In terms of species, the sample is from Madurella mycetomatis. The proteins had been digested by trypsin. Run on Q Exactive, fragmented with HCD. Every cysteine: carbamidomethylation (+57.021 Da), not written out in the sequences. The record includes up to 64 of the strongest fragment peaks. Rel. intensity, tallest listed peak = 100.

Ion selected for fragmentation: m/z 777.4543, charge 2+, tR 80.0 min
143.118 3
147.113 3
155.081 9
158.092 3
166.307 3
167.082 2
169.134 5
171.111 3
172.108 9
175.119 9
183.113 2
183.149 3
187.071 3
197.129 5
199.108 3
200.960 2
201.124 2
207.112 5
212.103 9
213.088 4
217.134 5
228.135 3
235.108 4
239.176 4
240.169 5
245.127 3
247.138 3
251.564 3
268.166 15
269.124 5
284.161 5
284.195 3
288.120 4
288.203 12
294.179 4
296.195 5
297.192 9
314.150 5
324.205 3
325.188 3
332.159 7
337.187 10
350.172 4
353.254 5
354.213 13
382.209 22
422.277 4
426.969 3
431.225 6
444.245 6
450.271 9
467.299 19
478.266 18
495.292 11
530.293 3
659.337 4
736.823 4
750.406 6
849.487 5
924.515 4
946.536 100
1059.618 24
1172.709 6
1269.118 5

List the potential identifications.
1. LGGPGLIPVSFVEIR, 99%

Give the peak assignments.
175.119 y1, 288.203 y2, 750.406 y6, 849.487 y7, 946.536 y8, 1059.618 y9, 1172.709 y10, 171.111 b2, 228.135 b3, 325.188 b4, 382.209 b5, 495.292 b6, 158.092 y1-NH3, 143.118 a2, 297.192 a4, 354.213 a5, 467.299 a6, 155.081 GP internal, 169.134 PV-CO internal, 197.129 PV internal, 207.112 SF-CO internal, 212.103 GGP internal, 235.108 SF internal, 268.166 PGL internal, 269.124 GGPG internal, 284.161 PVS internal, 284.195 GLI internal, 431.225 PVSF internal, 530.293 PVSFV internal, 659.337 PVSFVE internal

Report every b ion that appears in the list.
b2, b3, b4, b5 and b6.